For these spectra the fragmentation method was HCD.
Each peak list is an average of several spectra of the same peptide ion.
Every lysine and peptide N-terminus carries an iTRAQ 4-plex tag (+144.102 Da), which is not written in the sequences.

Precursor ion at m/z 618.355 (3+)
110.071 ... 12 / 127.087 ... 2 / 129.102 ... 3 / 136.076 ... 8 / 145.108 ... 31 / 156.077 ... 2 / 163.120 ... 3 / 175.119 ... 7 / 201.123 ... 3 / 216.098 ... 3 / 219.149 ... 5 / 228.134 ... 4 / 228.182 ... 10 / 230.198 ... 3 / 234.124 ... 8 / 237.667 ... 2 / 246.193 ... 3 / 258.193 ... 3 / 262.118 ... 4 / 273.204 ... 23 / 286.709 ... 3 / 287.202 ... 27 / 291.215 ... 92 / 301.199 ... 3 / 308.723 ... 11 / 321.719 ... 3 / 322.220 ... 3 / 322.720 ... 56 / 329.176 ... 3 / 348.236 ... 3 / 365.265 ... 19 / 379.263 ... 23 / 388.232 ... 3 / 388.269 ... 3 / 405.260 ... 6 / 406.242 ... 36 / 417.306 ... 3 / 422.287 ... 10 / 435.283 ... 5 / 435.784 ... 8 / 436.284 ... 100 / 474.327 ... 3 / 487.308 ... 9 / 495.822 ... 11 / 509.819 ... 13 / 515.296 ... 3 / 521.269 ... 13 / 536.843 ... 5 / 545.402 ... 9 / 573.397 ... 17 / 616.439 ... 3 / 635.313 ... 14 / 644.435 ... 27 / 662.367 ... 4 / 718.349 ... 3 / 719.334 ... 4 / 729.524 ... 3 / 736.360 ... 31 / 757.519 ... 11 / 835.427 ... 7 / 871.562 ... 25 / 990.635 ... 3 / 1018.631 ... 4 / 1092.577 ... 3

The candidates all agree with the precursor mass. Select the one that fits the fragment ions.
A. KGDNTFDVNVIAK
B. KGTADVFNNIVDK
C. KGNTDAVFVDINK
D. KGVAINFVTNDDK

Candidate D: KGVAINFVTNDDK. b and y ions matched in the spectrum: 4 for A, 6 for B, 5 for C and 19 for D.

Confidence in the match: 99%
What each peak is:
291.22	y1
406.24	y2
521.27	y3
635.31	y4
736.36	y5
835.43	y6
417.31	b1
474.33	b2
237.67	b2++
573.40	b3
287.20	b3++
644.44	b4
322.72	b4++
757.52	b5
379.26	b5++
871.56	b6
436.28	b6++
1018.63	b7
509.82	b7++
273.20	y1-H2O
388.23	y2-H2O
718.35	y5-H2O
719.33	y5-NH3
545.40	a3
616.44	a4
729.52	a5
990.64	a7
201.12	internal-VT
216.10	internal-TN
228.13	internal-IN
234.12	internal-NF-CO
262.12	internal-NF
145.11	whole tag